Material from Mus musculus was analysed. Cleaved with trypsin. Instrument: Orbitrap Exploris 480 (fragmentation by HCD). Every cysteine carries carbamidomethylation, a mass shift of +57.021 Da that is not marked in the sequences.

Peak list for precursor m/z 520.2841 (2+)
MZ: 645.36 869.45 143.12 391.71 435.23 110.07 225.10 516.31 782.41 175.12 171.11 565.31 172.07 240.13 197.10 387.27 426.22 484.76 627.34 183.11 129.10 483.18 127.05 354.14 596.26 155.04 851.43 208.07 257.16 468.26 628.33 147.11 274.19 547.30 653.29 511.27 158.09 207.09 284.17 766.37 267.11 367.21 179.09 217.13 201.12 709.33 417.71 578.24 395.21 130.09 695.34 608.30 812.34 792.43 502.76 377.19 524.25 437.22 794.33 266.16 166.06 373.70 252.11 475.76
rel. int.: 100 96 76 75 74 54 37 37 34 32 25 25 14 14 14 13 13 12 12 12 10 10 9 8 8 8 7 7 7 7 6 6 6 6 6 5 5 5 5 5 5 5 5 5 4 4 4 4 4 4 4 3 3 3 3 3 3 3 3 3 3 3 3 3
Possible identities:
1. AVSHEEIVR 90%
PTMs: none; Chemical formula: C44H74N14O15; Calculated monoisotopic mass: 1038.5458 Da; Precursor error: +7.5 ppm; Share of listed intensity explained: 80%; Backbone bonds with an ion: 8 of 8; Organism: Mus musculus; Order not shown by the fragments: none
Fragment assignments: 110.07 [imm. H] | 143.12 [a2] | 158.09 [y1-NH3] | 171.11 [b2] | 175.12 [y1] | 197.10 [int. SH-CO] | 207.09 [int. SH-H2O] | 225.10 [int. SH] | 240.13 [b3-H2O] | 257.16 [y2-NH3] | 267.11 [int. HE] | 274.19 [y2] | 354.14 [int. SHE] | 367.21 [a4] | 377.19 [b4-H2O] | 387.27 [y3] | 391.71 [y6++] | 395.21 [b4] | 426.22 [y7-H2O++] | 435.23 [y7++] | 475.76 [y8-H2O++] | 483.18 [int. SHEE] | 484.76 [y8++] | 511.27 [precursor-H2O++] | 516.31 [y4] | 628.33 [y5-NH3] | 645.36 [y5] | 653.29 [b6] | 766.37 [b7] | 782.41 [y6] | 851.43 [y7-H2O] | 869.45 [y7]